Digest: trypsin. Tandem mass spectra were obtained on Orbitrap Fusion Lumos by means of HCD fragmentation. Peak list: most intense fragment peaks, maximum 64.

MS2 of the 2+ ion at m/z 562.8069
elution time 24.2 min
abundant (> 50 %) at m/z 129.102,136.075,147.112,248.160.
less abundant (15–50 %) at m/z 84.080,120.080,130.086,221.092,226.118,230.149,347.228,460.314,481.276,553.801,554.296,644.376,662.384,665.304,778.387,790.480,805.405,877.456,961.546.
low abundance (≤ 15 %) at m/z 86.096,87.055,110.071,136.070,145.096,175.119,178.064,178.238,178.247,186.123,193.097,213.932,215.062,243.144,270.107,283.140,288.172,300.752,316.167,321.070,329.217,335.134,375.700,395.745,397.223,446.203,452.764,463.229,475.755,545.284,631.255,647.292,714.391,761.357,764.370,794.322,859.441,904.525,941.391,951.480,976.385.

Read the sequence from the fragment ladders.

Precursor m/z 562.8069 at 2+ works out to 1123.599 Da neutral mass.

y ions in order from the C-terminus, measured from water plus a proton (19.018):
y1 147.112: +128.094 = K
y2 248.160: +101.048 = T
y3 347.228: +99.068 = V
y4 460.314: +113.086 = L/I
y 662.384: +202.070 = possibly A + M, or D + S (order not shown)
y 790.480: +128.096 = K
y 904.525: +114.045 = N
y 961.546: +57.021 = G
Whole peptide (MH+) minus the last y ion: 163.06 = Y

Take a proton (1.007) as the start and read the b series from the N-terminus:
b2 221.092: +220.085 = possibly G + Y (order not shown)
b3 335.134: +114.042 = N
b4 463.229: +128.095 = K
b 665.304: +202.075 = possibly A + M, or D + S (order not shown)
b 778.387: +113.083 = L/I
b 877.456: +99.069 = V
From the final b ion to the full peptide (MH+, water subtracted): 229.14 = possibly K + T (order not shown)

These singly charged ions give only part of the sequence: YGNK[202.075 Da]LVTK. Leu and Ile weigh the same, so both are written L.

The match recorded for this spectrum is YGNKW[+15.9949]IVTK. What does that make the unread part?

Gap 202.075 -> W[+15.9949] (202.074)
Calculated mass 1123.603 Da; observed 1123.599 Da.

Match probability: 90%
Explained peaks:
* 84.080 = immonium K-NH3
* 86.096 = immonium L/I
* 87.055 = immonium N
* 129.102 = y1-H2O
* 130.086 = y1-NH3
* 136.075 = immonium Y
* 147.112 = y1
* 193.097 = a2
* 221.092 = b2
* 230.149 = y2-H2O
* 243.144 = internal-NK
* 248.160 = y2
* 288.172 = internal-W[+15.9949]I-CO
* 316.167 = internal-W[+15.9949]I
* 329.217 = y3-H2O
* 335.134 = b3
* 347.228 = y3
* 395.745 = y6++
* 446.203 = b4-NH3
* 452.764 = y7++
* 460.314 = y4
* 463.229 = b4
* 481.276 = y8++
* 553.801 = p-H2O++
* 554.296 = p-NH3++
* 644.376 = y5-H2O
* 647.292 = b5-H2O
* 662.384 = y5
* 665.304 = b5
* 761.357 = b6-NH3
* 778.387 = b6
* 790.480 = y6
* 859.441 = b7-H2O
* 877.456 = b7
* 904.525 = y7
* 961.546 = y8